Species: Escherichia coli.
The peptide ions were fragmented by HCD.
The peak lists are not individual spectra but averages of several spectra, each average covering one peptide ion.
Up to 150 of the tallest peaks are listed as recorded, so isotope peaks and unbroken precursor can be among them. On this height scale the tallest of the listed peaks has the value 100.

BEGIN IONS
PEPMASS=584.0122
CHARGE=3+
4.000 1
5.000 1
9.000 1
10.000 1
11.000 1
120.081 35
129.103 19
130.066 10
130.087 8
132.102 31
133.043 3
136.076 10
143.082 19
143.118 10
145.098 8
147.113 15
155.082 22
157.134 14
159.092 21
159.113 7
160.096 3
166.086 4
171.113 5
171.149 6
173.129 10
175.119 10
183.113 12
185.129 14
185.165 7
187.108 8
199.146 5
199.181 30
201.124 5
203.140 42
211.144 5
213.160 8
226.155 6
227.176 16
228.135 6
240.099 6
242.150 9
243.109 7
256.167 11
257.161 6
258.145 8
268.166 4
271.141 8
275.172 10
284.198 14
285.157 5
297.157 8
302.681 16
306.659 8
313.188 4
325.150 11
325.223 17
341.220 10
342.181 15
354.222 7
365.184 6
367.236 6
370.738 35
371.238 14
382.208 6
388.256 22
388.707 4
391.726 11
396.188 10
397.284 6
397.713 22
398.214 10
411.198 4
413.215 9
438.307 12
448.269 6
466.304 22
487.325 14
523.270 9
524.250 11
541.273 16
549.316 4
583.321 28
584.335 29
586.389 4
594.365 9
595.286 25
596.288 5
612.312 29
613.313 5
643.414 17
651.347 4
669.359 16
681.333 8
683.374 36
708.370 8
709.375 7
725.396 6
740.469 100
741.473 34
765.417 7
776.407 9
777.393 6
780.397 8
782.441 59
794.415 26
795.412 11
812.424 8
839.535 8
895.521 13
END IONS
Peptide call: QNVAQALSVVPGVVLQK
Confidence: firm, 99%
Modifications: none | Molecular formula: C78H136N22O23 | Calculated monoisotopic mass: 1749.0149 Da | Explained intensity: 42% | Stretches of unproven order: Q1-N2
Annotated peaks: y_1 (147.113); y_2 (275.172); y_3 (388.256); y_4 (487.325); y_5 (586.389); y_6 (643.414); y_7 (740.469); y_7^2 (370.738); y_8 (839.535); b_2 (243.109); b_3 (342.181); b_4 (413.215); b_5 (541.273); b_6 (612.312); b_7 (725.396); b_8 (812.424); y_1-H2O (129.103); y_1-NH3 (130.087); y_2-H2O (257.161); y_2-NH3 (258.145); b_3-NH3 (325.150); b_4-NH3 (396.188); b_5-NH3 (524.250); b_6-NH3 (595.286); b_7-NH3 (708.370); b_8-H2O (794.415); internal GVV (256.167); internal AQA (271.141); internal NVA (285.157); internal QAL (313.188); internal VLQ (341.220); internal PGVVL (466.304); internal PGVVLQ (594.365); y_7^2 13C (371.238); b_6-NH3 13C (596.288); b_6 13C (613.313); b_7-NH3 13C (709.375); y_7 13C (741.473); b_8-H2O 13C (795.412)